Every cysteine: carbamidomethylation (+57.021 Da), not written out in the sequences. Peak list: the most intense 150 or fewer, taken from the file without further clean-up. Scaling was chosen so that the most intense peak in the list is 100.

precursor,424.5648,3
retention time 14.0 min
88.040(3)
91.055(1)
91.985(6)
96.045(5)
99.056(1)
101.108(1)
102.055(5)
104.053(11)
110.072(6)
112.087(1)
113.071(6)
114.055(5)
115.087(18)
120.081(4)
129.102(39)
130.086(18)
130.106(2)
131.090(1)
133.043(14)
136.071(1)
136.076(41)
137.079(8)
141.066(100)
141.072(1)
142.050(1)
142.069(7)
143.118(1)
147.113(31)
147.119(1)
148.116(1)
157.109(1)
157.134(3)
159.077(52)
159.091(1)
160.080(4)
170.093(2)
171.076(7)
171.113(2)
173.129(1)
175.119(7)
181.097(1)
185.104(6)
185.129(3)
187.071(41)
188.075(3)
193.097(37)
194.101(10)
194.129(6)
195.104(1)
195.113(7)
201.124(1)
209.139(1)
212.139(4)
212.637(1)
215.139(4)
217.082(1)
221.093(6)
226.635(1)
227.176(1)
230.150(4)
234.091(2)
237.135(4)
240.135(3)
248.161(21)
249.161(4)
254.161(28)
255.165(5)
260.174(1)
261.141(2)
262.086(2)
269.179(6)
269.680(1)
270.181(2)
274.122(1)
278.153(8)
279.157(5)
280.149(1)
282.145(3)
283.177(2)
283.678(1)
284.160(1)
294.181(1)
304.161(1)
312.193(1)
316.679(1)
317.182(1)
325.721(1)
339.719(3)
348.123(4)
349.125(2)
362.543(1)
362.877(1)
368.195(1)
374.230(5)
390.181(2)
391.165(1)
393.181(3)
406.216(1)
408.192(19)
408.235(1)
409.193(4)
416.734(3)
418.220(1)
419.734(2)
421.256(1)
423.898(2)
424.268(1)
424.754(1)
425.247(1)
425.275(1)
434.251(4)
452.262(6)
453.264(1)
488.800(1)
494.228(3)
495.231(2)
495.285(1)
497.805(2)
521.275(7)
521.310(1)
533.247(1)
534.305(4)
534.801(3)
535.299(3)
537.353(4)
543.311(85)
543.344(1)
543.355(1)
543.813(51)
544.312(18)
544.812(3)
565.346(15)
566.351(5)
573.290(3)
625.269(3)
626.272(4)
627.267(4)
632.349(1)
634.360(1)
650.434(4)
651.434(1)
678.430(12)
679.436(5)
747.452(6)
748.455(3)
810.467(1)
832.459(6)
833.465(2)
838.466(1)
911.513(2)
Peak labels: 88.040 -> Imm-D | 101.108 -> Imm-K | 112.087 -> Imm-R-NH3 | 129.102 -> y(1)-H2O | 130.086 -> y(1)-NH3 | 130.106 -> y(1)-H2O M+1 | 131.090 -> y(1)-NH3 M+1 | 133.043 -> Imm-C(cam) | 147.113 -> y(1) | 148.116 -> y(1) M+1 | 159.077 -> a(2) | 160.080 -> a(2) M+1 | 187.071 -> b(2) | 188.075 -> b(2) M+1 | 230.150 -> y(2)-H2O | 248.161 -> y(2) | 261.141 -> y(4)(2+) | 294.181 -> int(PTL-H2O) | 312.193 -> int(PTL) | 362.543 -> y(9)(3+) | 362.877 -> y(9)(3+) M+1 | 390.181 -> y(3)-H2O | 391.165 -> y(3)-NH3 | 408.192 -> y(3) | 409.193 -> y(3) M+1 | 416.734 -> y(7)(2+) | 425.275 -> int(PTLI) | 452.262 -> int(PRPT) | 453.264 -> int(PRPT) M+1 | 521.275 -> y(4) | 534.305 -> y(9)-H2O(2+) | 543.311 -> y(9)(2+) | 543.813 -> y(9)(2+) M+1 | 544.312 -> y(9)(2+) M+2 | 544.812 -> y(9)(2+) M+3 | 565.346 -> int(PRPTL) | 566.351 -> int(PRPTL) M+1 | 634.360 -> y(5) | 678.430 -> int(PRPTLI) | 679.436 -> int(PRPTLI) M+1 | 832.459 -> y(7) | 833.465 -> y(7) M+1
Proposed peptide: ADPRPTLICTK
Estimated confidence: secure, 99%
Mods: only the fixed ones; Formula: C54H94N16O17S; Calculated mass: 1270.6704 Da; Mass error: +1.7 ppm; Matched intensity: 49%; Cleavages seen: 7 of 10; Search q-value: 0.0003; Species: Vibrio anguillarum; Precursor neutral mass: 1270.673 Da; Stretches of unproven order: A1-D2, P3-R4, P5-T6

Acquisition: Organism: Vibrio anguillarum. The digestion used trypsin. Spectra from Q Exactive, fragmentation method HCD.